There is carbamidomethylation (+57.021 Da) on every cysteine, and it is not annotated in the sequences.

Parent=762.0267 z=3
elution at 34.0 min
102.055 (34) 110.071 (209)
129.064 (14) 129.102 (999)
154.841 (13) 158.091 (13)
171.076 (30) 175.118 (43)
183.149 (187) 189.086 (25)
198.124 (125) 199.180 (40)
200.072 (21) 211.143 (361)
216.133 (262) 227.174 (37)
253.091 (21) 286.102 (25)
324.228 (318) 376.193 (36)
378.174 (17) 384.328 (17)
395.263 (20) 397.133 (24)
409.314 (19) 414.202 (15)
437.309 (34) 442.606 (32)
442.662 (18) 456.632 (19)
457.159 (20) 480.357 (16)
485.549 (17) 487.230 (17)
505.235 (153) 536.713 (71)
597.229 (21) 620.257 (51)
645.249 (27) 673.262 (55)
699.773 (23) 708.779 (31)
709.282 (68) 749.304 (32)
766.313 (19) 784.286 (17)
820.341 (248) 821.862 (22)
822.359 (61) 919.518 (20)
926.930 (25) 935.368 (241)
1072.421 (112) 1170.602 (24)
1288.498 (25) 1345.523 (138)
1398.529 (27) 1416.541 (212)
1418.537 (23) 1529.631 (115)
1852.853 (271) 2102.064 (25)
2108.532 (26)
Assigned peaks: y1 +R at 175.118; y3 +NS at 376.193; y4 +E at 505.235; y5 +D at 620.257; y6 +E at 749.304; y7 +A at 820.341; y8 +D at 935.368; y9 +H at 1072.421; y9^2+ at 536.713; y11 +SE at 1288.498; y12 +G at 1345.523; y12^2+ at 673.262; y13 +A at 1416.541; y13^2+ at 708.779; y14 +I at 1529.631; y15^2+ +L at 821.862; y17 +PL at 1852.853; y17^2+ at 926.930; y1-NH3 at 158.091; y4-H2O at 487.230; y13-H2O at 1398.529; y13-H2O^2+ at 699.773; b3-H2O at 286.102; b4-H2O at 414.202; a1 at 102.055; a2 at 189.086; int(AG) at 129.064; int(PL-CO) at 183.149; int(SK-H2O) at 198.124; int(LL-CO) at 199.180; int(PL) at 211.143; int(SK) at 216.133; int(LL) at 227.174; int(HD) at 253.091; int(PLL) at 324.228; int(PLLI) at 437.309; immonium H at 110.071
Sequence: ESSKPLLIAGSEHDAEDENSR (99%)
Mods: none | Explained intensity: 69% | Backbone bonds with an ion: 14 of 20 | Source protein: ATP-dependent protease ATPase subunit HslU (hslU, A0AA87NNZ1) | Measured neutral mass: 2283.058 Da

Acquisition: Conditions of this sample: material: cell pellet. The digest was prepared with trypsin. Spectrometer: Q Exactive.